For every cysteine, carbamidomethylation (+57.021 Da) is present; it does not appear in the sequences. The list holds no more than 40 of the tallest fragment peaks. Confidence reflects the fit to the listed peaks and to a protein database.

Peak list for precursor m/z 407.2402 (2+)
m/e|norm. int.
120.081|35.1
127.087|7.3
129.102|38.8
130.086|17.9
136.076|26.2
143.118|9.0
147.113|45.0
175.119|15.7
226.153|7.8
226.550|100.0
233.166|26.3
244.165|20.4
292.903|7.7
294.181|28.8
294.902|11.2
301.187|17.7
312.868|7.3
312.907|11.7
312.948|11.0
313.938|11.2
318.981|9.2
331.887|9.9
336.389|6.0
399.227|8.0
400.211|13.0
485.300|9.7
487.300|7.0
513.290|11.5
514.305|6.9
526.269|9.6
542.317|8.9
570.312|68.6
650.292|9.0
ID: RWGLGPK
ID confidence: 0.95
Modifications: none
Elemental formula: C38H60N12O8
Mass error: +0.2 ppm
Intensity explained: 41%
Bond coverage: 4 of 6
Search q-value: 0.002
Precursor neutral mass: 812.466 Da
Residues whose order the peaks leave open: R1-G3
Ion assignments: y1-H2O (129.10) | y1-NH3 (130.09) | y1 (147.11) | y2-H2O (226.15) | y2 (244.17) | y3 (301.19) | b3 (400.21) | a4 (485.30) | b4 (513.29) | a5 (542.32) | b5 (570.31)

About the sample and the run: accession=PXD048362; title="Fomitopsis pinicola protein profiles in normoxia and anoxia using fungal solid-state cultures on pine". The sample is from Fomitopsis pinicola. Digestion: trypsin. MS used: Orbitrap Exploris 480.